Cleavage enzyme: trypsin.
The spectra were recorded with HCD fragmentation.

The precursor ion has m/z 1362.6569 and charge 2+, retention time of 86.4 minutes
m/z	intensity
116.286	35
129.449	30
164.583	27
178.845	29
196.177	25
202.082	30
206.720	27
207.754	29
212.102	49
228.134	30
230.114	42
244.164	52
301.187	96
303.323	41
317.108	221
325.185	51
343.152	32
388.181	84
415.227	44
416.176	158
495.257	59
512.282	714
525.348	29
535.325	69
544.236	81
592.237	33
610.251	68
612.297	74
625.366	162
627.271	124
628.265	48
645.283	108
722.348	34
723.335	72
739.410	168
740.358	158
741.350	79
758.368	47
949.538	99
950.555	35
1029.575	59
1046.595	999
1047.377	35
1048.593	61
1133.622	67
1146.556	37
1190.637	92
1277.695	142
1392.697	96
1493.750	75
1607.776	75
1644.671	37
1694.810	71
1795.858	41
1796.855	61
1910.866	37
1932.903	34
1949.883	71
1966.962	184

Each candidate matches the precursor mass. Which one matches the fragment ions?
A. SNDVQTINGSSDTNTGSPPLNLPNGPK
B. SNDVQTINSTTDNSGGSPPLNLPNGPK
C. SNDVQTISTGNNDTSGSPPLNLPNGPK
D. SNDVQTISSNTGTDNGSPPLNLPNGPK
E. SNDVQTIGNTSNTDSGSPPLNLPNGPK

The answer is E, SNDVQTIGNTSNTDSGSPPLNLPNGPK. The counts of b and y ions that match are 18 for A, 17 for B, 20 for C, 17 for D and 23 for E.

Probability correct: 99%
Ion assignments:
  244.164 y2 +PK
  301.187 y3 +G
  415.227 y4 +N
  512.282 y5 +P
  625.366 y6 +L
  739.410 y7 +N
  949.538 y9 +PL
  1046.595 y10 +P
  1133.622 y11 +S
  1190.637 y12 +G
  1277.695 y13 +S
  1392.697 y14 +D
  1493.750 y15 +T
  1607.776 y16 +N
  1694.810 y17 +S
  1795.858 y18 +T
  1966.962 y20 +GN
  202.082 b2 +SN
  317.108 b3 +D
  416.176 b4 +V
  544.236 b5 +Q
  645.283 b6 +T
  758.368 b7 +I
  495.257 y5-NH3
  1029.575 y10-NH3
  1949.883 y20-NH3
  1146.556 y23-NH3^2
  627.271 b6-H2O
  628.265 b6-NH3
  740.358 b7-H2O
  741.350 b7-NH3
  388.181 a4
  212.102 int PN
  228.134 int VQ
  230.114 int QT
  325.185 int PLN
  535.325 int PPLNL
  1796.855 y18 iso1